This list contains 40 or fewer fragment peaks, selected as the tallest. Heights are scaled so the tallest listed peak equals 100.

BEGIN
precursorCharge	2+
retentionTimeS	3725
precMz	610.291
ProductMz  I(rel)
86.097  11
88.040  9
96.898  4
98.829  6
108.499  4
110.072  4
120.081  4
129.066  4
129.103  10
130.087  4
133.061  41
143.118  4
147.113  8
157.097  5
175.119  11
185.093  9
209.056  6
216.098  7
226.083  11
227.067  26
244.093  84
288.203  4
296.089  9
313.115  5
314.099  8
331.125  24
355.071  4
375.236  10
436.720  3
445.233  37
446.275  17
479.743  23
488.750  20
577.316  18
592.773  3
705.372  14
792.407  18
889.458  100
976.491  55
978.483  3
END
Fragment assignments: y1+ (175.119), y2+ (288.203), y3+ (375.236), y4+ (446.275), y5+ (577.316), y6+ (705.372), y7+ (792.407), y8+ (889.458), y8++ (445.233), y9+ (976.491), y9++ (488.750), b2+ (244.093), b3+ (331.125), y8-NH3++ (436.720), y9-H2O++ (479.743), b2-H2O+ (226.083), b2-NH3+ (227.067), b3-H2O+ (313.115), b3-NH3+ (314.099), a1+ (88.040), a2+ (216.098), internal SP-CO (157.097), internal SP (185.093), Imm-L/I (86.097)
Peptide: DQSPSQMASLR, secure
Elemental formula: C48H82N16O19S
Explained intensity: 82%
Bond coverage: 9 of 10
Protein match: Heme oxygenase 1 (Hmox1, P14901)
Position in protein: 227-237
Measured neutral mass: 1218.567 Da

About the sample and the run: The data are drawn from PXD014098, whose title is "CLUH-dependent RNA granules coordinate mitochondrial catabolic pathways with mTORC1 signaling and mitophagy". Sample origin: Mus musculus. Sample conditions: material: primary hepatocytes; genotype: liver-specific Cluh knockout. Digest: trypsin. The measurements used Q Exactive as the mass spectrometer and HCD for fragmentation.